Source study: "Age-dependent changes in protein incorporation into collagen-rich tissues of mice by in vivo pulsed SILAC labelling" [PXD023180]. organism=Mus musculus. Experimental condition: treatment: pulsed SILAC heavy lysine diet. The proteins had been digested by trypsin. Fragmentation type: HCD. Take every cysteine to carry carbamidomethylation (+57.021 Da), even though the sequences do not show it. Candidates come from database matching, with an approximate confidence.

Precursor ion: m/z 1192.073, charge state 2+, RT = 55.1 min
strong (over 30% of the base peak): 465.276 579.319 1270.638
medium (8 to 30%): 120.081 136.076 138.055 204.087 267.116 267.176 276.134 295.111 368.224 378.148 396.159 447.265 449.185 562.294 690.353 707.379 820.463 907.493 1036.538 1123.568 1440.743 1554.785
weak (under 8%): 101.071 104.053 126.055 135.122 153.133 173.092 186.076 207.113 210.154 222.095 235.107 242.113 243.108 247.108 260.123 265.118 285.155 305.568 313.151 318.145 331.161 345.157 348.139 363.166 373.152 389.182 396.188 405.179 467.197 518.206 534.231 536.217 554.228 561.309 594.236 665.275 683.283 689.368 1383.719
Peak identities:
  153.13 y1
  210.15 y2
  267.18 y3
  368.22 y4
  465.28 y5
  579.32 y6
  707.38 y7
  820.46 y8
  907.49 y9
  1036.54 y10
  1123.57 y11
  562.29 y11²⁺
  1270.64 y12
  1383.72 y13
  1440.74 y14
  1554.79 y15
  295.11 b2
  396.16 b3
  467.20 b4
  554.23 b5
  135.12 y1-H2O
  447.27 y5-H2O
  561.31 y6-H2O
  689.37 y7-H2O
  690.35 y7-NH3
  378.15 b3-H2O
  449.19 b4-H2O
  536.22 b5-H2O
  683.28 b6-H2O
  267.12 a2
  173.09 internal-TA
  207.11 internal-SF-CO
  235.11 internal-SF
  242.11 internal-TAS-H2O
  243.11 internal-QN
  247.11 internal-YT-H2O
  260.12 internal-TAS
  265.12 internal-YT
  276.13 internal-FQ
  285.16 internal-NGI
  313.15 internal-NPT
  345.16 internal-SFQ-H2O
  363.17 internal-SFQ
  101.07 imm(Q)
  104.05 imm(M)
  120.08 imm(F)
  136.08 imm(Y)
Suggested sequence: MYTASFQNGIFSESLQNPTGGK[+6.0201]
Probability: 0.99
Explained intensity: 86% | Cleavages seen: 19 of 21 | Species: Mus musculus | Neutral mass: 2382.131 Da | Order not fixed by the main ion series: M1-Y2, F6-Q7